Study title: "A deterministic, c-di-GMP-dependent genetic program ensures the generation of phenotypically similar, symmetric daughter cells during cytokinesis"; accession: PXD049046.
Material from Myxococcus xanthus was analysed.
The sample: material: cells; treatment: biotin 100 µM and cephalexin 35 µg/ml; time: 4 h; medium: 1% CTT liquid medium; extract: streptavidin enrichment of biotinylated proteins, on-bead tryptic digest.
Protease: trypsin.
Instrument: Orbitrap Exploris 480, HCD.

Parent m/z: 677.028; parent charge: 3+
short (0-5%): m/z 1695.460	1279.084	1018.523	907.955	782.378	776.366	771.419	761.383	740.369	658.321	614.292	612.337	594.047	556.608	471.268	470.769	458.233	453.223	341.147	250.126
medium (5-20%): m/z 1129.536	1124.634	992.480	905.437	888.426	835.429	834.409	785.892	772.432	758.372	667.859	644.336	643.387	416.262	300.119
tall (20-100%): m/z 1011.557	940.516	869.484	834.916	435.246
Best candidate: DTTQIQAFLAAPENLQLR
Estimated probability: 90%
Modified residues: none
Theoretical neutral mass: 2028.0640 Da
Intensity explained: 67%
Backbone bonds with an ion: 8 of 17
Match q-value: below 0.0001
Protein's organism: Myxococcus xanthus
Residues the ladder does not order: D1-A7, N14-L15, Q16-R18
Fragment ions: 416.262 (y3); 643.387 (y5); 772.432 (y6); 869.484 (y7); 435.246 (y7(2+)); 940.516 (y8); 470.769 (y8(2+)); 1011.557 (y9); 1124.634 (y10); 758.372 (b7); 905.437 (b8); 1018.523 (b9); 300.119 (b3-H2O); 341.147 (internal PEN); 471.268 (y8(2+) M+1)